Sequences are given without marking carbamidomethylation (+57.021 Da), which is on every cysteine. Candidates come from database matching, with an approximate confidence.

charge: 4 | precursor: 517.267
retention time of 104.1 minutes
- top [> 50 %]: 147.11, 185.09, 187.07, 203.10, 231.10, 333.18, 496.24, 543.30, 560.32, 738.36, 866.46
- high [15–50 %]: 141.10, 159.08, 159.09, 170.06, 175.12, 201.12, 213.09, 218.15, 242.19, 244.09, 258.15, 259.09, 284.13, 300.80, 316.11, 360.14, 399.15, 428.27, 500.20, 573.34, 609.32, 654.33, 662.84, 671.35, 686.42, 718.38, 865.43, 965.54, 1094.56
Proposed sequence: KLWDQATEEVKEIYGEK
Reliability: almost certain
Other candidates: none close
Modifications: none
Calculated monoisotopic mass: 2065.0368 Da
Share of listed intensity explained: 68%
Bonds covered: 13 of 16
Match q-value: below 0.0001
Source protein: Retinol dehydrogenase 7 (Rdh7, P55006)
Assignments: 147.11 (y1); 496.24 (y4); 543.30 (b4); 866.46 (y7); 333.18 (y3); 738.36 (y6); 231.10 (int. TE); 203.10 (int. TE-CO); 187.07 (int. GE); 159.09 (immonium W); 662.84 (y11++); 965.54 (y8); 609.32 (y5); 213.09 (int. TE-H2O); 360.14 (int. TEE); 428.27 (b3); 654.33 (b5-NH3); 1094.56 (y9); 671.35 (b5); 258.15 (y2-H2O); 242.19 (b2); 259.09 (int. EE); 159.08 (int. GE-CO); 244.09 (int. DQ)

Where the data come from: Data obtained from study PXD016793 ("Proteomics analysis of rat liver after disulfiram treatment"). The biological material was derived from Rattus norvegicus. The sample: strain: Sprague-Dawley; material: liver; treatment: disulfiram; dose: 100 mg/kg body weight; medium: standard diet; time: 12 weeks. Peptides were generated by digestion with trypsin. Instrument and fragmentation method: Q Exactive, HCD.